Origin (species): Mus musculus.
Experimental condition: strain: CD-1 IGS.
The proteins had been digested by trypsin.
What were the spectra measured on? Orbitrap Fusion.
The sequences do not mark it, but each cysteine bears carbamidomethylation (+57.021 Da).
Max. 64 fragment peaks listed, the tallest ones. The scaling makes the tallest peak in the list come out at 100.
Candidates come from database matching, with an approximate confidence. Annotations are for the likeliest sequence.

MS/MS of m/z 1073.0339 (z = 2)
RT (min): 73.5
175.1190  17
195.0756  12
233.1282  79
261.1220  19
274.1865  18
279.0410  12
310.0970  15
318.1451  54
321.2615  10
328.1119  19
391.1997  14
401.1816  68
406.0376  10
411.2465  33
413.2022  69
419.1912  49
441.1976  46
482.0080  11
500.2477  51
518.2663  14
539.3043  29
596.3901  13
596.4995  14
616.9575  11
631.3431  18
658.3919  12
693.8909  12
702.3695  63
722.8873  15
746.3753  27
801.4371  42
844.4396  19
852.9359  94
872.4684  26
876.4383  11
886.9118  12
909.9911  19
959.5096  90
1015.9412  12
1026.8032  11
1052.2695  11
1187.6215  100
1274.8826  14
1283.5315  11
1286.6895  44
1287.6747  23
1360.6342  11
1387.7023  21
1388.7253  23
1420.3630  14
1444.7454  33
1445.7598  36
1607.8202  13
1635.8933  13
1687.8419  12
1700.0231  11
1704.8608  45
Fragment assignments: y1 at 175.12, b2-H2O at 195.08, int(PY-CO) at 233.13, int(PY) at 261.12, y2 at 274.19, int(PYG) at 318.15, b3 at 328.11, int(VYQ) at 391.20, y3 at 411.25, a4 at 413.20, int(PYGT) at 419.19, b4 at 441.20, y4 at 539.30, int(PYGTVL) at 631.34, y5 at 702.37, y13++ at 722.89, y6 at 801.44, y15-NH3++ at 844.44, y15++ at 852.94, y7 at 872.47, y8 at 959.51, y10 at 1187.62, y11 at 1286.69, y13 at 1444.75, y13 M+1 at 1445.76, y14 at 1607.82, y15-NH3 at 1687.84, y15 at 1704.86
Assignment: (-17.03)-QTDIPYGTVLDSAVYQHVR
Assignment confidence: confident, 99%
Mass error: -0.3 ppm | Explained intensity: 69% | Bonds covered: 14 of 18 | Source protein: Glutamate receptor ionotropic, delta-2 (Grid2, Q61625) | Protein positions: 674-692 | Precursor neutral mass: 2144.053 Da | Order taken from the database: Q1-D3, G7-T8, L10-D11